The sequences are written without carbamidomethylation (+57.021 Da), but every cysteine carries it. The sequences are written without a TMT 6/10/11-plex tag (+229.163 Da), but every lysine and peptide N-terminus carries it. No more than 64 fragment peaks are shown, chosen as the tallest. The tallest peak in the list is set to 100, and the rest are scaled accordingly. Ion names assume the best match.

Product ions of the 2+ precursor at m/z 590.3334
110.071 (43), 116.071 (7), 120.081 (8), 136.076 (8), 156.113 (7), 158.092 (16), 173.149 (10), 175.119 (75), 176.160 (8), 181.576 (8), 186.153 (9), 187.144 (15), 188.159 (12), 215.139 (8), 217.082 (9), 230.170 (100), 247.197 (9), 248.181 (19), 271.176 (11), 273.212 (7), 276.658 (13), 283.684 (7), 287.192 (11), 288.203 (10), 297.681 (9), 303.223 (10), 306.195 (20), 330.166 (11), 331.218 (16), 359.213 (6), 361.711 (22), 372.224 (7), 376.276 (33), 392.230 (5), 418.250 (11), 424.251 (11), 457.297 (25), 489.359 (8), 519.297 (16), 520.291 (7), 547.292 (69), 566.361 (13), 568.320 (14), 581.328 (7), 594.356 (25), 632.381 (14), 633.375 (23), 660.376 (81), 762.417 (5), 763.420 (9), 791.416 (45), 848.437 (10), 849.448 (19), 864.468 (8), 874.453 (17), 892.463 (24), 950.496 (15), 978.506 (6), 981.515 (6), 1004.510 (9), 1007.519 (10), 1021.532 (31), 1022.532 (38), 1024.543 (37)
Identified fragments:
ion	m/z
whole tag	230.170
b4	660.376
y1	175.119
b3	547.292
b5	791.416
b6	892.463
y5	633.375
y7	849.448
b6-H2O	874.453
a3	519.297
b1	331.218
y1-NH3	158.092
a4	632.381
y2-NH3	271.176
b2	418.250
int SEL	330.166
y2	288.203
a1	303.223
a5	763.420
a6	864.468
y3-NH3	372.224
parent-H2O(2+)	581.328
y4	520.291
y6	762.417
Plausible peptides: {"TSELMTLR": "99%"}
PTMs: only the fixed ones
Precursor mass error: -0.8 ppm
Organism: Mus musculus
Residues the ladder does not order: none

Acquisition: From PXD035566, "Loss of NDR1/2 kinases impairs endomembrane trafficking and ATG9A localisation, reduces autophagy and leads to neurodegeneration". The analysed material came from Mus musculus. Digestion: trypsin. MS/MS on Orbitrap Eclipse, fragmentation by HCD.